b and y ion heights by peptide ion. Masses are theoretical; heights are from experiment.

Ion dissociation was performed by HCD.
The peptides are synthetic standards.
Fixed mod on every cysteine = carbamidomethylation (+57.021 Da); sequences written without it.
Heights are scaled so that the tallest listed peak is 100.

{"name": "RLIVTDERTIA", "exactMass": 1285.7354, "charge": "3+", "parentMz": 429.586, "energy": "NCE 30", "mzs": [203.139,241.676,270.192,292.200,383.277,460.288,482.345,492.285,542.809,583.393,589.330,599.351,698.420,704.357,805.405], "intensities": [15,3,30,12,55,18,71,48,100,9,48,33,41,55,24], "annotation": ["y2","b4^2","b2","b5^2","b3","y4","b4","b8^2","b9^2","b5","y5","b10^2","b6","y6","y7"]}

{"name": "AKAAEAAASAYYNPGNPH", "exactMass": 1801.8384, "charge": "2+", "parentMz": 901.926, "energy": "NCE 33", "mzs": [156.077,200.139,253.130,271.176,342.214,367.172,386.203,424.194,471.256,521.247,542.293,613.330,635.290,684.367,771.400,798.353,842.437,961.416,1005.500,1032.453,1119.485,1168.563,1190.522,1261.560,1282.606,1332.597,1461.639,1532.676,1550.723,1603.714], "intensities": [41,21,100,18,12,7,3,8,15,98,15,14,17,9,5,6,6,7,5,4,9,3,7,7,6,6,3,2,2,2], "annotation": ["y1","b2","y2","b3","b4","y3","b9^2","y4","b5","y5","b6","b7","y6","b8","b9","y7","b10","y8","b11","y9","y10","b12","y11","y12","b13","y13","y14","y15","b16","y16"]}

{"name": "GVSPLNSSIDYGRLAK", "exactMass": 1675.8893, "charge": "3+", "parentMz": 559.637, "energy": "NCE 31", "mzs": [147.113,157.097,218.150,244.129,331.234,341.182,354.214,411.727,468.269,487.335,511.785,544.357,555.301,612.323,668.865,707.420,717.391,760.907,765.899,822.447,935.531,1022.563,1109.595,1223.638,1336.722], "intensities": [16,75,5,22,3,2,30,6,4,1,9,18,24,72,59,38,97,100,2,37,13,14,17,19,5], "annotation": ["y1","b2","y2","b3","y3","b4","y6^2","y7^2","y8^2","y4","y9^2","y5","y10^2","y11^2","y12^2","y6","y13^2","y14^2","b15^2","y7","y8","y9","y10","y11","y12"]}

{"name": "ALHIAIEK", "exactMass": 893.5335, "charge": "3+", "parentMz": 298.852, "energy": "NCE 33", "mzs": [147.113,185.128,276.155,322.187,355.713,389.239,435.271,460.277,506.309,573.361], "intensities": [82,33,45,100,18,17,47,37,6,21], "annotation": ["y1","b2","y2","b3","y6^2","y3","b4","y4","b5","y5"]}

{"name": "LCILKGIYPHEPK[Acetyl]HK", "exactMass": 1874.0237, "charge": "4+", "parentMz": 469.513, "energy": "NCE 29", "mzs": [147.113,274.122,276.169,284.172,387.206,399.227,409.219,442.241,454.277,457.746,459.254,496.949,500.290,529.807,534.644,539.277,551.330,576.980,587.987,595.819,598.336,624.330,680.373,685.407,688.378,744.920,798.491,817.432,914.484,961.554,1077.548], "intensities": [13,59,4,12,25,8,20,5,3,42,15,9,3,2,26,18,56,2,100,2,5,42,17,7,37,21,1,11,17,2,2], "annotation": ["y1","b2","y4^2","y2","b3","b10^3","y6^2","b11^3","y3","y7^2","y11^3","y12^3","b4","b9^2","y13^3","y8^2","y4","b14^3","y14^3","y9^2","b10^2","y10^2","y5","b6","y11^2","y12^2","b7","y6","y7","b8","y8"]}

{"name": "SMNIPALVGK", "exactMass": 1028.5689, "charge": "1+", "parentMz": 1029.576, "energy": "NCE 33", "mzs": [147.113,204.134,219.080,303.203,333.123,416.287,446.207,487.324,543.260,584.377,614.297,697.461,727.381,811.504,826.449,883.471], "intensities": [1,7,11,13,52,14,22,1,3,100,14,7,15,4,12,2], "annotation": ["y1","y2","b2","y3","b3","y4","b4","y5","b5","y6","b6","y7","b7","y8","b8","b9"]}

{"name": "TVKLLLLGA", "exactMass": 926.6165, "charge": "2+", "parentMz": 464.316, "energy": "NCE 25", "mzs": [147.076,201.123,260.160,329.218,334.739,373.245,391.281,419.792,442.302,555.386,668.471,727.508,781.555,826.576,838.576], "intensities": [100,19,23,2,5,6,4,4,8,22,76,55,54,3,10], "annotation": ["y2","b2","y3","b3","b6^2","y4","b7^2","b8^2","b4","b5","b6","y7","b7","y8","b8"]}